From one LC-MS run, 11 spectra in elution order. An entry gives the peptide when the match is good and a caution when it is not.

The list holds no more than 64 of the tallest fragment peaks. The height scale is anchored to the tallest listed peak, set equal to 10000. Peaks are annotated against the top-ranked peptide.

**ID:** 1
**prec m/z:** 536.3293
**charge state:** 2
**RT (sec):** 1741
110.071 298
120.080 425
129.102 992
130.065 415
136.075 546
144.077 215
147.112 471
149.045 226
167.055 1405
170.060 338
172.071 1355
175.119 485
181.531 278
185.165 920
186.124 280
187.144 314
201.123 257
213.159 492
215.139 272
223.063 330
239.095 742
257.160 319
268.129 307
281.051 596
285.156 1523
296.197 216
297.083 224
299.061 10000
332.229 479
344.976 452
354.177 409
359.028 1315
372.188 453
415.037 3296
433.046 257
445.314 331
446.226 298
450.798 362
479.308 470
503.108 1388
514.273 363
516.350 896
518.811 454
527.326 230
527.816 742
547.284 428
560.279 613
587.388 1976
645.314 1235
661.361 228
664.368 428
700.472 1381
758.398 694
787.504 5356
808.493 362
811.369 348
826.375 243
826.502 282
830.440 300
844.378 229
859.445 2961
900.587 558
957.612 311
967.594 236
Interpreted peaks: y1 (147.112), y2 (332.229), y3 (445.314), y4 (516.350), y5 (587.388), y6 (700.472), y7 (787.504), y8 (900.587), y8++ (450.798), y9 (957.612), y9++ (479.308), b2 (172.071), b3 (285.156), b4 (372.188), y1-H2O (129.102), b3-NH3 (268.129), b4-H2O (354.177), a2 (144.077), a3 (257.160), prec-H2O++ (527.326), prec-NH3++ (527.816)
Likeliest peptide: NGLSLAALK(+57.02)K (good)
Chemical formula: C47H86N14O14
Calculated mass: 1070.6448 Da
Share of listed intensity explained: 35%
From protein: Histone H1.5 (H1-5, P16401)
Residues whose order the peaks leave open: none

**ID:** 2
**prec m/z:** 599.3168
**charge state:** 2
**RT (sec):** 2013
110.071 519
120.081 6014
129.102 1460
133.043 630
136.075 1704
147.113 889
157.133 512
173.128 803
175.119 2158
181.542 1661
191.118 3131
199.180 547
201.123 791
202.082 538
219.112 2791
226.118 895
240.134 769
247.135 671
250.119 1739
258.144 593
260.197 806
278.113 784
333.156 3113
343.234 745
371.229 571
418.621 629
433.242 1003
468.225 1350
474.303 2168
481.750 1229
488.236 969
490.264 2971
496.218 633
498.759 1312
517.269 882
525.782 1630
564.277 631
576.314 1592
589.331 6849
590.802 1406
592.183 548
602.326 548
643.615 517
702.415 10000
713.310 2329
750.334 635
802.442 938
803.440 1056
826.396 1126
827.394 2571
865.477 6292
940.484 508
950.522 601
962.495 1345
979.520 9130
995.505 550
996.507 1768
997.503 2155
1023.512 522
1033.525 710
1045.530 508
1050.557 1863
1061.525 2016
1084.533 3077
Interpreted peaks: y1 (175.119), y3 (474.303), y4 (589.331), y5 (702.415), y6 (865.477), y6++ (433.242), y7 (979.520), y7++ (490.264), y8 (1050.557), y8++ (525.782), b2 (219.112), b3 (333.156), b4 (496.218), b8 (1023.512), y7-NH3 (962.495), y7-NH3++ (481.750), y8-NH3 (1033.525), y8-NH3++ (517.269), a2 (191.118), a4 (468.225), prec-NH3++ (590.802), int NY-CO (250.119), int NY (278.113), immonium F (120.081), immonium Y (136.075)
Likeliest peptide: FANYIDK(+72.02)VR (speculative)

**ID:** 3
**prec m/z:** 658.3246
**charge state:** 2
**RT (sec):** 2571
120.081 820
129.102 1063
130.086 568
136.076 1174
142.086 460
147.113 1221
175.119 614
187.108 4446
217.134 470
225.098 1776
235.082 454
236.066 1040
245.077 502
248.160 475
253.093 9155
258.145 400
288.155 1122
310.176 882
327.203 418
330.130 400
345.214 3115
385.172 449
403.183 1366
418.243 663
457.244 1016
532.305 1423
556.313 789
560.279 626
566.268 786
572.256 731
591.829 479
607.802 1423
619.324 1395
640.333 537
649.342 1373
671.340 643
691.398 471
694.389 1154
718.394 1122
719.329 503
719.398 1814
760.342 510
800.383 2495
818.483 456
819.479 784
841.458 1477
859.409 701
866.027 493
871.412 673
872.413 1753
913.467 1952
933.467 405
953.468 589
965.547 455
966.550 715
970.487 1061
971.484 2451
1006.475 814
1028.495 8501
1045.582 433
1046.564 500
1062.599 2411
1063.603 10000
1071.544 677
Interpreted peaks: y1 (147.113), y2 (310.176), y3 (457.244), y4 (556.313), y5 (671.340), y6 (800.383), y7 (913.467), y8 (1028.495), y9++ (607.802), b2 (288.155), b3 (403.183), b6 (760.342), b7 (859.409), b8 (1006.475), y1-H2O (129.102), y1-NH3 (130.086), b3-H2O (385.172), immonium F (120.081), immonium Y (136.076)
Likeliest peptide: TK(+58.01)DIEDVFYK (fair)

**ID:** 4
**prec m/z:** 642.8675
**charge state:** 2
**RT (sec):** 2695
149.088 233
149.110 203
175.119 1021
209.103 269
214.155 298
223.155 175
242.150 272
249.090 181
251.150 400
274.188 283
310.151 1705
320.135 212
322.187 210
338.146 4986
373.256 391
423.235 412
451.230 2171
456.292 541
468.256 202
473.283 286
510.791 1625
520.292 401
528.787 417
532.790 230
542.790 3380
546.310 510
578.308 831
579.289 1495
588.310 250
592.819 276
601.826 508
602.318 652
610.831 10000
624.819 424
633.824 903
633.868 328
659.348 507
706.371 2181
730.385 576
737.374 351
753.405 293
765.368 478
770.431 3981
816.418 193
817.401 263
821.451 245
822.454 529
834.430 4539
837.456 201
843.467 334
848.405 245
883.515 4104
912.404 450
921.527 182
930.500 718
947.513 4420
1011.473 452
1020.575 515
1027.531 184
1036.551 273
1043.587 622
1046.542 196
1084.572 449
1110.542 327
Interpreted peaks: y1 (175.119), y4 (473.283), y5 (588.310), y6 (659.348), y7 (730.385), y8 (843.467), y9 (930.500), y10 (1043.587), b2 (242.150), a2 (214.155), prec-H2O++ (633.868)
Likeliest peptide: QLLSLAAN(+0.98)GIQR (fair)

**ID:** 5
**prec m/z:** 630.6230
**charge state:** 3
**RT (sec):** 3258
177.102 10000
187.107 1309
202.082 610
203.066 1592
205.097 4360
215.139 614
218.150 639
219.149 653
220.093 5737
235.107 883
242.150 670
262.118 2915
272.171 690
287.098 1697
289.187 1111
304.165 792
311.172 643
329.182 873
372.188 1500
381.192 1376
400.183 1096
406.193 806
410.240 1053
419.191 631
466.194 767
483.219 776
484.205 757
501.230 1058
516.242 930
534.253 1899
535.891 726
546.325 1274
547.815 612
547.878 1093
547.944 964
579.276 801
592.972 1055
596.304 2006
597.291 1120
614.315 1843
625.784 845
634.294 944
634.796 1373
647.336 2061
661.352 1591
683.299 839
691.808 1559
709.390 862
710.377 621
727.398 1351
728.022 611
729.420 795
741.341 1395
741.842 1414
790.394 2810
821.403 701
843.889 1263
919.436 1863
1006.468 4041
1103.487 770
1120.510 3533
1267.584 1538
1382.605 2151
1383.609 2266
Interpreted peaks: y2 (218.150), y3 (289.187), y5 (546.325), y6 (661.352), y7 (790.394), y8 (919.436), y9 (1006.468), y10 (1120.510), y11 (1267.584), y11++ (634.294), y12 (1382.605), y12++ (691.808), y13++ (741.341), b2 (205.097), b3 (262.118), y10-NH3 (1103.487), y11-NH3++ (625.784), y12-NH3++ (683.299), a2 (177.102), int NS (202.082), int GFV (304.165), int AK(+58.01)A (329.182), int GFVD (419.191), y11++ iso1 (634.796), y13++ iso1 (741.842), y12 iso1 (1383.609)
Likeliest peptide: GFGFVDFNSEEDAK(+58.01)AAK (fair)

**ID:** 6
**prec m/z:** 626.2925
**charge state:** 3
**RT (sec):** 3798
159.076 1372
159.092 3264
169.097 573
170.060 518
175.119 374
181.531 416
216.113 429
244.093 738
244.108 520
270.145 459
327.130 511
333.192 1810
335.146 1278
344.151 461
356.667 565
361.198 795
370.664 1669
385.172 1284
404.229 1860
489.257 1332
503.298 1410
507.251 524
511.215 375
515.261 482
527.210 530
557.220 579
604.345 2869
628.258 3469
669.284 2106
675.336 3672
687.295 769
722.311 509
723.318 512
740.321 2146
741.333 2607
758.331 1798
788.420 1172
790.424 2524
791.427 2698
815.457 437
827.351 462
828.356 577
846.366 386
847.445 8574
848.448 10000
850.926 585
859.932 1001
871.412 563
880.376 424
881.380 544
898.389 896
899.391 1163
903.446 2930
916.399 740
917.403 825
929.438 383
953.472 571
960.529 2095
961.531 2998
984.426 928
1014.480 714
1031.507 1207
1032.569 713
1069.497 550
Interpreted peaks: y1 (175.119), y4 (503.298), y16++ (846.366)
Likeliest peptide: LAEETEGPSDGESAAEKR as its M+1 isotope (speculative)

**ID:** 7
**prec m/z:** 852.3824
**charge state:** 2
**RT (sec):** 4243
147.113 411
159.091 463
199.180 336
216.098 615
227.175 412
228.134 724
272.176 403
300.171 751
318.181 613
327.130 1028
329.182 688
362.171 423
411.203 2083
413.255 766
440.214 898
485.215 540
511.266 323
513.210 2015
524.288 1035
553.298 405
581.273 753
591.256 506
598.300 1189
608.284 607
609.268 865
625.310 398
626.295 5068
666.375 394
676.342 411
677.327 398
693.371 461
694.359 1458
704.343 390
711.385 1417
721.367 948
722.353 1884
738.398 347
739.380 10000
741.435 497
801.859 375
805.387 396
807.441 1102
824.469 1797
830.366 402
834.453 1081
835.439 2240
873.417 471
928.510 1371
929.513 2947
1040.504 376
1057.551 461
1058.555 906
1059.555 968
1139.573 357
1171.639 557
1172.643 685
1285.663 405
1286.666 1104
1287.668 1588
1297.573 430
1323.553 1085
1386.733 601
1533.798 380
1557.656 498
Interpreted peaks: -
Likeliest peptide: no confident match

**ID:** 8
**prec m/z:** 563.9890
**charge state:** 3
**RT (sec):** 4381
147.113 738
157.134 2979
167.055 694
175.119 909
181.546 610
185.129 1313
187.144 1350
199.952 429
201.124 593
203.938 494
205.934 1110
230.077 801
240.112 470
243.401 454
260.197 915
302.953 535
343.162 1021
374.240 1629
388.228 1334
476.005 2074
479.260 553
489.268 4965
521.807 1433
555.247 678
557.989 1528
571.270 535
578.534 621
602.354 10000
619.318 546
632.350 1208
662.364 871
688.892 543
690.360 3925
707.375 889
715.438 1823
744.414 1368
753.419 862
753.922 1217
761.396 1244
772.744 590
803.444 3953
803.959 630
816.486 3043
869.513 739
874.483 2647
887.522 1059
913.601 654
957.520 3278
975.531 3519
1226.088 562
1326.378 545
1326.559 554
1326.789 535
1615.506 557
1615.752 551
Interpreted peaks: y1 (147.113), y2 (260.197), y3 (374.240), y4 (489.268), y5 (602.354), y6 (715.438), y7 (816.486), y8 (887.522), y14++ (753.419), b2 (185.129), b7 (690.360), b8 (803.444), b9 (874.483), b10 (975.531), y8-H2O (869.513), y14-H2O++ (744.414), b10-H2O (957.520), b10-H2O++ (479.260), b14-NH3++ (707.375), a2 (157.134), a7 (662.364), prec-H2O+++ (557.989), int N(+0.98)N (230.077), int LN(+0.98)N (343.162), y14++ iso1 (753.922)
Likeliest peptide: AIGPHDVLATLLN(+0.98)NLK (good)
Chemical formula: C76H128N20O23
Calculated mass: 1688.9461 Da
Share of listed intensity explained: 71%
From protein: Splicing factor 3B subunit 1 (SF3B1, O75533)
Residues whose order the peaks leave open: A1-I2, G3-V7

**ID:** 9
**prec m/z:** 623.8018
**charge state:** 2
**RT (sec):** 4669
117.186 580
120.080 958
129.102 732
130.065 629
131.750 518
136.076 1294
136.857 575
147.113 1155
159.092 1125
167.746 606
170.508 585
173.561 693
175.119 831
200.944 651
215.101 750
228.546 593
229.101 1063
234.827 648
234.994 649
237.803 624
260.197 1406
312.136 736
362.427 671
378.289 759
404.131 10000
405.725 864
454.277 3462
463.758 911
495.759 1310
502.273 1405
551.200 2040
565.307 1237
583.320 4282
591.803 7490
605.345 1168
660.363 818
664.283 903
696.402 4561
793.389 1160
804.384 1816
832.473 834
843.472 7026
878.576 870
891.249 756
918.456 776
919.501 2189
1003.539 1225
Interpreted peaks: y1 (147.113), y2 (260.197), y4 (454.277), y5 (583.320), y6 (696.402), y7 (843.472), y8++ (495.759), b3 (404.131), b4 (551.200), b5 (664.283), y1-H2O (129.102), y5-H2O (565.307), y8-CH4SO++ (463.758), a2 (229.101), prec-CH4SO++ (591.803), immonium F (120.080)
Likeliest peptide: C(+39.99)IM(+15.99)FLEGHLK (fair)

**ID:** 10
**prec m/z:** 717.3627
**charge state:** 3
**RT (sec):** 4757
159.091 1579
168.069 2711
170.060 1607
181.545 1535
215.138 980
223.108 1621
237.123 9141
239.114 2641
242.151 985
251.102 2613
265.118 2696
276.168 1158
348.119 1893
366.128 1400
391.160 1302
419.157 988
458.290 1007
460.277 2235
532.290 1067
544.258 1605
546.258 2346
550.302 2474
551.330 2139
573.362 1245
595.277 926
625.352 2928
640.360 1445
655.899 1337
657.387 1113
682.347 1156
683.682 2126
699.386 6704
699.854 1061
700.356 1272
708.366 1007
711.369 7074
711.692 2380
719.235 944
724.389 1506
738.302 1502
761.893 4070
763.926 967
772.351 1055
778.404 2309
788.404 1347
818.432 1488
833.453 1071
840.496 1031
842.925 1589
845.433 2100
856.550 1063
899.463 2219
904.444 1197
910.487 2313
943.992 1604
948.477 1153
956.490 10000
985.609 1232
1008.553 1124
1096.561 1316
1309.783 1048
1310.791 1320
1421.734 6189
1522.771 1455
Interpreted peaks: y6 (724.389), y7 (910.487), y8 (1096.561), y11 (1421.734), y11++ (711.369), y12 (1522.771), y12++ (761.893), y13++ (818.432), y16+++ (683.682), b2 (265.118), a2 (237.123), prec-NH3+++ (711.692), immonium W (159.091)
Likeliest peptide: TYSYLTPDLWK(+58.01)ETVFTK (tentative); or THNLEPYFESFINNLRR (speculative)
More than one sequence is compatible with the scan.

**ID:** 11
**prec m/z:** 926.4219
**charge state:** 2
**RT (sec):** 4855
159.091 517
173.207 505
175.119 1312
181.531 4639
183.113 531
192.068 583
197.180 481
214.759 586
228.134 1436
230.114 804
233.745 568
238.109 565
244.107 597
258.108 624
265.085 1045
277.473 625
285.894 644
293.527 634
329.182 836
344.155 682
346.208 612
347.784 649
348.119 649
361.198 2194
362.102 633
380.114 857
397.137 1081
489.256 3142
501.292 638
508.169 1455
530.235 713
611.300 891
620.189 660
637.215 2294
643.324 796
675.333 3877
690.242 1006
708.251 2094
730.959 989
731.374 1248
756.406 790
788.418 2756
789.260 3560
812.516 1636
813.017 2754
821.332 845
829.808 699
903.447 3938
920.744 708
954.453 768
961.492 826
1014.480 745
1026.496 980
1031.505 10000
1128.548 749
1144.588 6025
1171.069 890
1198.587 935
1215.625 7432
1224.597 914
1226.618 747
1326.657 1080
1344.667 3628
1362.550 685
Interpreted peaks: y1 (175.119), y2 (361.198), y3 (489.256), y4 (675.333), y5 (788.418), y6 (903.447), y7 (1031.505), y8 (1144.588), y9 (1215.625), y10 (1344.667), b2 (265.085), b3 (380.114), b4 (508.169), b5 (637.215), b6 (708.251), b7 (821.332), y7-NH3 (1014.480), y10-H2O (1326.657), b3-H2O (362.102), b5-NH3 (620.189), b6-H2O (690.242), int QE-CO (230.114), int QE (258.108), immonium W (159.091)
Likeliest peptide: M(+31.99)TDQEAIQDLWQWR (good)
Chemical formula: C80H118N22O27S
Calculated mass: 1850.8257 Da
Share of listed intensity explained: 60%
From protein: Nucleophosmin (NPM1, P06748)
Residues whose order the peaks leave open: M1-T2

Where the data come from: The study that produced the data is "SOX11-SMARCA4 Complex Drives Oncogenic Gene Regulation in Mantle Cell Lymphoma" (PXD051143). This sample is of Homo sapiens origin. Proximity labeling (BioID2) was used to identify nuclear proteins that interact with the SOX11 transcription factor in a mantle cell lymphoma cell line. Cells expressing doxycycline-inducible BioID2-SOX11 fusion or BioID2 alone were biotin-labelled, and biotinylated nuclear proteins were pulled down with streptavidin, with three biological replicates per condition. Experimental condition: strain: JVM2; material: nuclear protein extract; genotype: BioID2 only (control); treatment: doxycycline 0.1 ug/mL and biotin 50 uM; time: 24 h; extract: streptavidin pull-down of biotinylated proteins. Proteolysis: trypsin. MS2 spectra: HCD, acquired on Orbitrap Fusion Lumos.